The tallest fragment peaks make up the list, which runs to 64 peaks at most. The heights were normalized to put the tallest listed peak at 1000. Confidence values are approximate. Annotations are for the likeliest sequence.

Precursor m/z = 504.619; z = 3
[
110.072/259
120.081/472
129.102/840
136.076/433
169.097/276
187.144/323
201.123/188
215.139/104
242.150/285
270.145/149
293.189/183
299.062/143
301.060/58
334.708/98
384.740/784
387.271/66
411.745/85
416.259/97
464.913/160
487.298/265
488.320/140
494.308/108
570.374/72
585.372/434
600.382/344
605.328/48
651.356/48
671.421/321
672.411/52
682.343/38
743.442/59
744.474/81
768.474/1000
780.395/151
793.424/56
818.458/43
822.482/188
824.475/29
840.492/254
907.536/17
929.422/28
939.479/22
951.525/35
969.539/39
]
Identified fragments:
m/z 387.27: y3 +VLR
m/z 488.32: y4 +T
m/z 585.37: y5 +P
m/z 293.19: y5^2+
m/z 743.44: y7 +GT
m/z 840.49: y8 +P
m/z 969.54: y9 +E
m/z 334.71: y6-H2O^2+
m/z 822.48: y8-H2O
m/z 411.75: y8-H2O^2+
m/z 951.53: y9-H2O
m/z 129.10: a2
Candidate: GVVTSVEPGTPTVLR (fairly high)
Bonds covered: 6 of 14
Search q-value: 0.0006
Species: Mus musculus
Measured neutral mass: 1510.835 Da
Looks chimeric with: GALPALALQR (2+), giving b3 242.15, y3 416.26, y4 487.30, y5 600.38, y6 671.42, y7 768.47

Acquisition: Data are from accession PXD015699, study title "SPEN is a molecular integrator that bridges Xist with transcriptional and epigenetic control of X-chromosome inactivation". Sampled organism(s): Mus musculus. Conditions of this sample: material: nuclear extract; extract: GFP-trap immunoprecipitate. The proteins underwent trypsin digestion. Instrument used: Q Exactive HF-X. Fragmentation used: HCD.